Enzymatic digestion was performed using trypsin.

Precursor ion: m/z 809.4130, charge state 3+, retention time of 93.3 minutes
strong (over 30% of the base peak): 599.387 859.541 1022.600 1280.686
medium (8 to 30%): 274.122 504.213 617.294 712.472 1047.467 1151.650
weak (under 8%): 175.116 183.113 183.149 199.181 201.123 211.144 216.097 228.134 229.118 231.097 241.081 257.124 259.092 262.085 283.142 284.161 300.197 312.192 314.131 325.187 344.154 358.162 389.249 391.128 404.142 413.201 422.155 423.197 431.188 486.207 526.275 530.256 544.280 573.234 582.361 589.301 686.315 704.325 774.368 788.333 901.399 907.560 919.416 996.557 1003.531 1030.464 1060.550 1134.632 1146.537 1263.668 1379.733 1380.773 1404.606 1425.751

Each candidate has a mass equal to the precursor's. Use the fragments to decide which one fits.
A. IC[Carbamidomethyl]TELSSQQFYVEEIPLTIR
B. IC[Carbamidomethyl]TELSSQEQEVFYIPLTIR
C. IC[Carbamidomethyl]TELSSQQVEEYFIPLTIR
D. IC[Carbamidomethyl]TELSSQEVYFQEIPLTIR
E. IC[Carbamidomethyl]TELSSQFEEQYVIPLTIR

C = IC[Carbamidomethyl]TELSSQQVEEYFIPLTIR.

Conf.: 99%
Assigned peaks: 175.116 is y(1), 183.113 is int. LS-H2O, 183.149 is int. IP-CO, 201.123 is int. LS, 211.144 is int. IP, 216.097 is int. SQ, 228.134 is int. QV, 229.118 is int. VE, 231.097 is int. TE, 241.081 is int. EE-H2O, 257.124 is int. QQ, 259.092 is int. EE, 262.085 is int. C[Carbamidomethyl]T, 274.122 is b(2), 300.197 is y(5)(2+), 312.192 is int. PLT, 344.154 is int. SQQ, 358.162 is int. VEE, 389.249 is y(3), 391.128 is int. C[Carbamidomethyl]TE, 404.142 is int. EEY-H2O, 422.155 is int. EEY, 431.188 is int. SSQQ, 486.207 is b(4)-H2O, 504.213 is b(4), 582.361 is y(5)-NH3, 589.301 is a(5), 599.387 is y(5), 617.294 is b(5), 686.315 is b(6)-H2O, 704.325 is b(6), 712.472 is y(6), 859.541 is y(7), 901.399 is b(8)-H2O, 919.416 is b(8), 1022.600 is y(8), 1030.464 is b(9)-NH3, 1047.467 is b(9), 1134.632 is y(9)-NH3, 1146.537 is b(10), 1151.650 is y(9), 1263.668 is y(10)-NH3, 1280.686 is y(10), 1379.733 is y(11), 1404.606 is b(12)